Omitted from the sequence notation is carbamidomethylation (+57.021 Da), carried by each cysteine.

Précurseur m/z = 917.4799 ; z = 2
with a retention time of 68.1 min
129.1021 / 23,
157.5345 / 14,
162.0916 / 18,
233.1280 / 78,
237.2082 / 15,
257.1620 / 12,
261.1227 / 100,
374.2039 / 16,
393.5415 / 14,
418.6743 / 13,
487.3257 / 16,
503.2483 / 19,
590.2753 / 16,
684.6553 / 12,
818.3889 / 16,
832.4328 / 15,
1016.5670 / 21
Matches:
  [+26.0157]-AYLESEVAISEELVQK | 40%
Neutral mass: 1832.945 Da
Annotated peaks: 487.33 [y4] | 832.43 [y7] | 1016.57 [y9] | 261.12 [b2] | 374.20 [b3] | 503.25 [b4] | 590.28 [b5] | 818.39 [b7] | 129.10 [y1-H2O] | 257.16 [y2-H2O] | 233.13 [a2]

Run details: Sample from Homo sapiens. Biopsies homogenised in RIPA with inhibitors; pools of five per outcome separated by SDS-PAGE, lanes cut into horizontal slices, in-gel reduction, alkylation and trypsin digestion; nano-UHPLC-MS/MS on Q Exactive HF, label-free. Experimental condition: run type: fraction series; material: kidney cortex biopsy, pooled; fraction: gel slice 21. Protein digestion was performed with trypsin. Tandem mass spectra were obtained on Q Exactive HF.